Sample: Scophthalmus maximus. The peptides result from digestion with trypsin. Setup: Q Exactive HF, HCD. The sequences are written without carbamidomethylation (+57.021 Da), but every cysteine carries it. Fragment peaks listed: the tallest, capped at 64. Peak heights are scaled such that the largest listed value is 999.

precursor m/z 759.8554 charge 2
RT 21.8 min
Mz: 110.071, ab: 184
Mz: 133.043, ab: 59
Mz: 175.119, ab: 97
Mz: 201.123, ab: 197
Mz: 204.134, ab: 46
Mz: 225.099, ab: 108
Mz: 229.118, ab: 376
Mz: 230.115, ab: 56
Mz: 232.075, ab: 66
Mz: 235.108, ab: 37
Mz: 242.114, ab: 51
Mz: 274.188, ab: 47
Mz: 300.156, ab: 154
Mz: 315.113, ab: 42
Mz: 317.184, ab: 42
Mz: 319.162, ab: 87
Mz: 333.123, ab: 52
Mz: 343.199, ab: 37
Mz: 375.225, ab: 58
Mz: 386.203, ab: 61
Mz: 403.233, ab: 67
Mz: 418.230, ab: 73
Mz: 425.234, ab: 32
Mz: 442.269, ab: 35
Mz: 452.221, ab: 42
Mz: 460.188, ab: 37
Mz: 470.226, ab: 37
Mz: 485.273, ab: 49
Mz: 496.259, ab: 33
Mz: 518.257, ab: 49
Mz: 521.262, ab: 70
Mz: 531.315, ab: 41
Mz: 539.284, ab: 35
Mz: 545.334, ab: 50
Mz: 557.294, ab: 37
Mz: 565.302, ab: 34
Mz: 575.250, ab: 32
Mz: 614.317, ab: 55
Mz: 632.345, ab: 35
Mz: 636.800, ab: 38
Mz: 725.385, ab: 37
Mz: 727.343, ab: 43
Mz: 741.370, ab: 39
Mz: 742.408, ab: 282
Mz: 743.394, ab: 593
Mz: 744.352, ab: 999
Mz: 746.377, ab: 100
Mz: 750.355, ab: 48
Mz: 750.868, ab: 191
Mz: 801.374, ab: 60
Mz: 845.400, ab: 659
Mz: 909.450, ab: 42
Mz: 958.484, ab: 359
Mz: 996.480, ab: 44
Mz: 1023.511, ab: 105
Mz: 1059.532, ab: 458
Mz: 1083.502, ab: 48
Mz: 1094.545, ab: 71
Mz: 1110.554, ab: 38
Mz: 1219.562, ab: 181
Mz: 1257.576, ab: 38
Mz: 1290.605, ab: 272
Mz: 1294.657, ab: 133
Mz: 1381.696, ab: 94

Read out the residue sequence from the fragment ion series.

The neutral mass of the precursor (m/z 759.8554, 2+) is 1517.696 Da.

Take water plus a proton (19.018) as the start and read the y series from the C-terminus:
y1 175.119: +156.101 = R
y2 274.188: +99.069 = V
y3 403.233: +129.045 = E
y4 518.257: +115.024 = D
y6 744.352: +226.095 = a gap that fits E + P (order open)
y7 845.400: +101.048 = T
y8 958.484: +113.084 = L/I
y9 1059.532: +101.048 = T
y10 1219.562: +160.030 = C(+57.02)
y11 1290.605: +71.043 = A
Step from the final y ion to the whole peptide (MH+): 228.10 = a gap that fits D + L/I, or E + V, or M + P, or N + N (order open)

b-ion series, N-terminus onward, starting at 1.007 (a proton):
b2 229.118: +228.111 = a gap that fits D + L/I, or E + V, or M + P (order open)
b3 300.156: +71.038 = A
b4 460.188: +160.032 = C(+57.02)

Putting the steps together: {228.111}ACTLT{226.095}DEVR. This is not a full sequence. Read L as L or I.

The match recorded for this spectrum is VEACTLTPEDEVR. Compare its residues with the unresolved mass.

228.111: VE, 228.111 by calculation
226.095: PE, 226.095 by calculation
Its calculated mass is 1517.703 Da, and the precursor gives 1517.696.

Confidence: 99%
Peak assignments: 175.119 [y(1)]; 274.188 [y(2)]; 403.233 [y(3)]; 518.257 [y(4)]; 744.352 [y(6)]; 845.400 [y(7)]; 958.484 [y(8)]; 1059.532 [y(9)]; 1219.562 [y(10)]; 1290.605 [y(11)]; 229.118 [b(2)]; 300.156 [b(3)]; 460.188 [b(4)]; 386.203 [y(3)-NH3]; 521.262 [y(9)-H2O^2]; 636.800 [y(11)-H2O^2]; 201.123 [a(2)]; 232.075 [internal-AC]; 315.113 [internal-ACT-H2O]; 333.123 [internal-ACT]; 133.043 [imm. C(cam)]
Probable co-eluting peptide: HSSLAGCQIINYR, 2+, precursor 759.88. Ions: 225.099 [b(2)]; 1023.511 [y(8)]; 1094.545 [y(9)]; 1294.657 [y(11)]; 1381.696 [y(12)]